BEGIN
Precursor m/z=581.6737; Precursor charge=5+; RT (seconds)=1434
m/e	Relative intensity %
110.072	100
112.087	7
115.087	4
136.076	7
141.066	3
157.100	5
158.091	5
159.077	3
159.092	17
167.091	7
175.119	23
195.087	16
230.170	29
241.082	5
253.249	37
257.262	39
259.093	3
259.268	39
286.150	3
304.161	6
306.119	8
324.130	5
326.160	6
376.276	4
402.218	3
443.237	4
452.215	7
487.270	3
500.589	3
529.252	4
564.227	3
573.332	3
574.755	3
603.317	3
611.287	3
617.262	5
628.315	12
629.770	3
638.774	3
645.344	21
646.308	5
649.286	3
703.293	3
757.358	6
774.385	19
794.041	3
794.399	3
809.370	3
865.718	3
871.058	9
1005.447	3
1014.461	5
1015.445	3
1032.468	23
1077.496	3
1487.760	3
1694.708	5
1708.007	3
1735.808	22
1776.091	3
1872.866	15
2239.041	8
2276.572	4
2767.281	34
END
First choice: HGEWRPSYEK[+229.1629]EEDEEEGQRER, firm, 99%
PTMs: a TMT 6/10/11-plex tag on K10
Chemical formula: C119[13C]4H183N36[15N]O45
Calculated mass: 2903.3273 Da
Precursor mass error: +1.6 ppm
Intensity explained: 64%
Precursor neutral mass: 2903.332 Da
Fragment ions: imm H (110.072) | imm R-NH3 (112.087) | imm Y (136.076) | y1-NH3 (158.091) | imm W (159.092) | a2 (167.091) | y1 (175.119) | b2 (195.087) | intact tag (230.170) | EE-H2O internal (241.082) | EE internal (259.093) | y2-H2O (286.150) | y2 (304.161) | b3-H2O (306.119) | b3 (324.130) | y3-NH3 (443.237) | y7^2 (452.215) | b10^3 (500.589) | GEWR internal (529.252) | y5-NH3 (628.315) | y10-H2O^2 (629.770) | y10^2 (638.774) | y5 (645.344) | b5-NH3 (649.286) | y11^2 (703.293) | y6-NH3 (757.358) | y6 (774.385) | y8-H2O (1014.461) | y8-NH3 (1015.445) | y8 (1032.468) | b13 (1872.866) | y16 (2239.041) | y20 (2767.281)

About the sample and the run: Species sampled: Lathyrus oleraceus subsp. oleraceus. Recorded for this sample: material: seed protein isolate. Digestion: trypsin. The experiment used Q Exactive as its mass spectrometer.